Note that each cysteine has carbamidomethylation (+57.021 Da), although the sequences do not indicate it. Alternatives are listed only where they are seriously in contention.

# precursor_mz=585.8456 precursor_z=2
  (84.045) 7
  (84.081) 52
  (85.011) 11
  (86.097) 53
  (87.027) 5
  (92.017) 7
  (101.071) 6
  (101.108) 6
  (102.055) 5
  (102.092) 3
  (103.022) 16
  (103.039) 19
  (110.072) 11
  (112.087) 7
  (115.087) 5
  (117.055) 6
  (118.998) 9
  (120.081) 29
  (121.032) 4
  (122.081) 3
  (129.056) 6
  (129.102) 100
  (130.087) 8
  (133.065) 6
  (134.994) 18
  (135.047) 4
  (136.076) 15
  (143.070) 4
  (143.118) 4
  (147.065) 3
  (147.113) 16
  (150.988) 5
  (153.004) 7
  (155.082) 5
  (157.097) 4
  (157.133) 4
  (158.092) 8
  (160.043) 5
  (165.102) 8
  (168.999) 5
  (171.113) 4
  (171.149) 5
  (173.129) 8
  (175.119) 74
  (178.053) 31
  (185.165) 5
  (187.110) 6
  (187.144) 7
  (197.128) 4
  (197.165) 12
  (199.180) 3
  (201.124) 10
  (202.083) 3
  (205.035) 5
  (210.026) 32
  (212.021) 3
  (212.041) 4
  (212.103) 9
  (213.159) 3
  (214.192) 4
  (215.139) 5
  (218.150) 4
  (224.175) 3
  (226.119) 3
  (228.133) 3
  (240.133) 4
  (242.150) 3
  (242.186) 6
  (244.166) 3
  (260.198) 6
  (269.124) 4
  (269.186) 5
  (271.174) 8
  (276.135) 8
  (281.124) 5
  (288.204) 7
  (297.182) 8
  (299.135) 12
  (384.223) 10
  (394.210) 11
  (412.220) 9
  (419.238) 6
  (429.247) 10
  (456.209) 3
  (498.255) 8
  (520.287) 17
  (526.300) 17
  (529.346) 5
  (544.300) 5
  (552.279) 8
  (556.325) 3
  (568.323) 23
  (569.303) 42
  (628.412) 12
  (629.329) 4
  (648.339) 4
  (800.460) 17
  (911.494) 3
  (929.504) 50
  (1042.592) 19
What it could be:
1. KIEGDVIQLR - 99%
Elemental formula: C51H91N15O16 | Monoisotopic mass: 1169.6768 Da | Precursor error: -0.1 ppm | Matched intensity: 32% | Bond coverage: 7 of 9 | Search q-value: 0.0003 | Neutral mass: 1169.677 Da
Fragment matches: 175.119: y1; 86.097: Imm-L/I; 84.081: Imm-K-NH3; 929.504: y8; 1042.592: y9; 800.460: y7; 628.412: y5; 271.174: y2-NH3; 158.092: y1-NH3; 288.204: y2; 84.045: Imm-E-H2O; 112.087: Imm-R-NH3; 242.186: b2; 101.108: a1; 101.071: Imm-Q; 102.055: Imm-E; 529.346: y4; 214.192: a2; 224.175: b2-H2O; 911.494: y8-H2O

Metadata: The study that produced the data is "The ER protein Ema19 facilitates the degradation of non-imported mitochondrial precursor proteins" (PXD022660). The study's record names Chlamydomonas reinhardtii and Saccharomyces cerevisiae. Experimental condition: material: cell lysate; medium: full medium with 2% glucose; extract: GFP-Trap co-immunoprecipitation, on-bead tryptic digest. The protease here was trypsin. The data come from Q Exactive HF. These are deconvoluted peaks, so an ion of higher charge, the precursor included, can appear at its 1+ m/z.